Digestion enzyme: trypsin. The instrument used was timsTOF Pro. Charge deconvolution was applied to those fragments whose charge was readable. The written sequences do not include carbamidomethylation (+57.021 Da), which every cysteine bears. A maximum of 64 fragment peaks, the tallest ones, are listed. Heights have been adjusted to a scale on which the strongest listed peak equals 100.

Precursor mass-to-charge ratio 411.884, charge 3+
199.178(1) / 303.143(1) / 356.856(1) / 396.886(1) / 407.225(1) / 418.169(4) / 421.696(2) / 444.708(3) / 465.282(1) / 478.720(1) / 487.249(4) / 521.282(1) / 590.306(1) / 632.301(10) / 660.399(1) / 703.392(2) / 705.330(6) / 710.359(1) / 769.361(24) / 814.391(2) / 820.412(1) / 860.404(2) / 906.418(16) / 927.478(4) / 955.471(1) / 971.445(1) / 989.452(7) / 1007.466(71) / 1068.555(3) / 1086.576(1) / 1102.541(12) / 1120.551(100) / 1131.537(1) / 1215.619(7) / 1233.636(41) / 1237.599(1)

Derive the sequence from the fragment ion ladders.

The precursor at m/z 411.884, charge 3+, has a neutral mass of 1232.630 Da.

The y ions, taken from the C-terminus, build up from water plus a proton (19.018):
y2 303.143: +284.125 = possibly F + H (order not shown)
y3 418.169: +115.026 = D
y? 632.301: +214.132 = possibly L/I + T (order not shown)
y? 769.361: +137.060 = H
y? 906.418: +137.057 = H
y? 1007.466: +101.048 = T
y? 1120.551: +113.085 = L/I
Mass difference, last y ion to MH+: 113.09 = L/I

b ladder, read from the N-terminal end, beginning with a proton (1.007):
b? 465.282: +464.275 = residues left unassigned
b? 1068.555: +603.273 = residues left unassigned
Taking water and the last b ion from MH+ leaves 147.07 = F

Between the cleavages of b 1068.555 and y 303.143, by the precursor mass: 137.05 = H

Combined: LLTHH<214.132>DHF. These steps give only the mass of each gap. Any L could be I.

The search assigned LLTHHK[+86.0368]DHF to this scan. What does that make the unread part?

The gap of 214.132 is K[+86.0368], calculated 214.132.
Total: 1232.630 Da calculated, 1232.630 Da from the precursor.

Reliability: 90%
Fragment assignments: 199.178 = a2 | 303.143 = y2 | 418.169 = y3 | 444.708 = y6-H2O++ | 465.282 = b4 | 590.306 = internal-THHK[+86.0368] | 632.301 = y4 | 769.361 = y5 | 906.418 = y6 | 989.452 = y7-H2O | 1007.466 = y7 | 1068.555 = b8 | 1102.541 = y8-H2O | 1120.551 = y8 | 1233.636 = prec